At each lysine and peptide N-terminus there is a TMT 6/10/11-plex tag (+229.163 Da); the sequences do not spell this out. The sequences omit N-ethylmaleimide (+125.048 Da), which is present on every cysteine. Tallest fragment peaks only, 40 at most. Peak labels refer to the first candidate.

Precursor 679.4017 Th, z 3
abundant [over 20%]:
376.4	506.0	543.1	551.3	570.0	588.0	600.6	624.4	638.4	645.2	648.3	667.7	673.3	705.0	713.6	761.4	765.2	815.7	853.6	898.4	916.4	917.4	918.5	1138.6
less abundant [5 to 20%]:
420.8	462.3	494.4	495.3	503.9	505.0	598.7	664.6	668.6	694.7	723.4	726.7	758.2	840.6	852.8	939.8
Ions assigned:
ion	m/z
y4+	462.3
y6+ +GE	648.3
y7+ +L	761.4
y8+ +H	898.4
y11++ +VAQ	598.7
y15+++	551.3
b5+	840.6
b5++	420.8
b6+ +V	939.8
b7++ +A	506.0
b8+ +Q	1138.6
b8++	570.0
b9++ +H	638.4
b11++ +LG	723.4
prec-H2O+++	673.3
Proposed peptides:
- RLVLEVAQHLGESTVR - 0.99
PTMs: only the fixed ones
Precursor mass error: +4.5 ppm
Intensity explained: 45%
Backbone bonds with an ion: 9 of 15
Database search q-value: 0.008
Source protein: ATP synthase F(1) complex catalytic subunit beta, mitochondrial (Atp5f1b, P56480)
Protein positions: 94-109
Observed mass: 2035.183 Da
Peptide ends: one end was not made by the enzyme
Residues whose order the peaks leave open: L2-E5, S13-R16

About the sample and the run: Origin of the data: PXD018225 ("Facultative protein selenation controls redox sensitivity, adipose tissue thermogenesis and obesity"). Species sampled: Mus musculus. Proteins were proteolysed with trypsin. The mass spectrometer used was LTQ Orbitrap Velos, with CID as the fragmentation method. Fragments were measured at unit resolution, so match them within 0.5 m/z.